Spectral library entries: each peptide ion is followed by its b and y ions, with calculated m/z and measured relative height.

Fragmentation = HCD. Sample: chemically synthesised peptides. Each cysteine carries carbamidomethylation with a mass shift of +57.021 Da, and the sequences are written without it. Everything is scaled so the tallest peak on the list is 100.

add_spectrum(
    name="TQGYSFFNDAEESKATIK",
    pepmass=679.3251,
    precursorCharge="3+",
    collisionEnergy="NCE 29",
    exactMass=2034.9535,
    mz=[147.113, 230.114, 260.197, 287.135, 361.245, 432.282, 450.198, 453.251, 488.769, 546.283, 603.304, 647.409, 676.838, 750.372, 776.451, 793.888, 831.367, 875.420, 903.931, 905.494, 976.531, 1091.558, 1205.601, 1352.669],
    intensity=[16, 49, 7, 16, 7, 9, 3, 2, 6, 5, 17, 10, 30, 29, 14, 48, 8, 14, 100, 20, 16, 13, 19, 11],
    annotation=["y1", "b2", "y2", "b3", "y3", "y4", "b4", "y8 2+", "y9 2+", "y10 2+", "y11 2+", "y6", "y12 2+", "y13 2+", "y7", "y14 2+", "b7", "y15 2+", "y16 2+", "y8", "y9", "y10", "y11", "y12"]
)

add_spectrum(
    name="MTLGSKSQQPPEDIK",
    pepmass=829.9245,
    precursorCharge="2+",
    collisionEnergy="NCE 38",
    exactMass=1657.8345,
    mz=[147.113, 233.095, 260.197, 375.224, 504.266, 601.319, 618.328, 657.338, 698.372, 705.360, 833.419, 961.477, 1041.521, 1169.616, 1313.670, 1426.754],
    intensity=[26, 24, 36, 8, 6, 25, 4, 5, 100, 8, 6, 11, 13, 5, 6, 5],
    annotation=["y1", "b2", "y2", "y3", "y4", "y5", "b6", "y12 2+", "y6", "b7", "b8", "b9", "y9", "y10", "y12", "y13"]
)

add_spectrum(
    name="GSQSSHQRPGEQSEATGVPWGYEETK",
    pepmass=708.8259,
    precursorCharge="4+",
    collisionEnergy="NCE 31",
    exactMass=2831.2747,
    mz=[147.113, 248.160, 377.203, 499.222, 505.235, 506.246, 556.584, 575.591, 576.263, 584.242, 640.292, 669.309, 683.808, 712.301, 726.330, 748.330, 783.848, 834.372, 841.389, 862.883, 868.402, 912.410, 912.417, 1009.463],
    intensity=[2, 8, 1, 1, 95, 16, 1, 2, 2, 2, 5, 3, 5, 3, 32, 22, 16, 8, 4, 100, 5, 68, 68, 56],
    annotation=["y1", "y2", "y3", "b14 3+", "y8 2+", "y4", "b16 3+", "b17 3+", "b11 2+", "b6", "b12 2+", "y5", "b13 2+", "b7", "y6", "b14 2+", "b15 2+", "b16 2+", "y15 2+", "b17 2+", "b8", "y7", "b18 2+", "y8"]
)

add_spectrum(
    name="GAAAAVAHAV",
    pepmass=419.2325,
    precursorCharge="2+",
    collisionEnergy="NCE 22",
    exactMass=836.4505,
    mz=[118.086, 129.066, 189.123, 200.103, 248.648, 271.140, 284.166, 319.685, 326.182, 342.177, 355.203, 360.693, 390.722, 397.219, 441.246, 496.288, 512.283, 567.325, 638.362, 649.342, 709.399, 720.379],
    intensity=[1, 29, 3, 61, 1, 35, 5, 6, 16, 23, 25, 1, 2, 32, 7, 46, 1, 100, 56, 2, 30, 2],
    annotation=["y1", "b2", "y2", "b3", "y5 2+", "b4", "y6 2+", "y7 2+", "y3", "b5", "y8 2+", "b9 2+", "y9 2+", "y4", "b6", "y5", "b7", "y6", "y7", "b8", "y8", "b9"]
)

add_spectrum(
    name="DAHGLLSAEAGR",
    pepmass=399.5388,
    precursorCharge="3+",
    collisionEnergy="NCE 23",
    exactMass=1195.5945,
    mz=[152.092, 175.119, 216.614, 232.140, 247.622, 252.132, 295.648, 303.178, 324.130, 347.680, 352.190, 381.152, 383.198, 432.220, 447.719, 494.236, 503.257, 590.289, 607.320, 694.352, 765.389, 894.432],
    intensity=[1, 5, 2, 25, 1, 16, 12, 81, 4, 10, 2, 8, 6, 100, 4, 44, 45, 34, 38, 23, 11, 5],
    annotation=["y3 2+", "y1", "y4 2+", "y2", "b5 2+", "y5 2+", "y6 2+", "y3", "b3", "b7 2+", "y7 2+", "b4", "b8 2+", "y4", "b9 2+", "b5", "y5", "y6", "b6", "b7", "b8", "b9"]
)

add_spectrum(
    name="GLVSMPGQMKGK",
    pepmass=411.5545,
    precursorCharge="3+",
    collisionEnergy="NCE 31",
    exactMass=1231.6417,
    mz=[147.113, 171.113, 204.134, 270.181, 296.168, 324.679, 332.229, 357.213, 373.205, 438.725, 463.270, 482.241, 531.775, 591.328, 648.350, 745.403, 876.443, 963.475],
    intensity=[6, 26, 8, 3, 1, 1, 7, 1, 100, 11, 8, 4, 2, 6, 21, 76, 4, 4],
    annotation=["y1", "b2", "y2", "b3", "y5 2+", "y6 2+", "y3", "b4", "y7 2+", "y8 2+", "y4", "y9 2+", "y10 2+", "y5", "y6", "y7", "y8", "y9"]
)

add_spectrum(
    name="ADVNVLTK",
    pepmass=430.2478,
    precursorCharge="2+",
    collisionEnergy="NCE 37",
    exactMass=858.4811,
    mz=[147.113, 187.071, 248.160, 286.140, 361.245, 460.313, 499.251, 574.356, 673.424, 788.451],
    intensity=[42, 48, 100, 5, 68, 25, 2, 39, 22, 10],
    annotation=["y1", "b2", "y2", "b3", "y3", "y4", "b5", "y5", "y6", "y7"]
)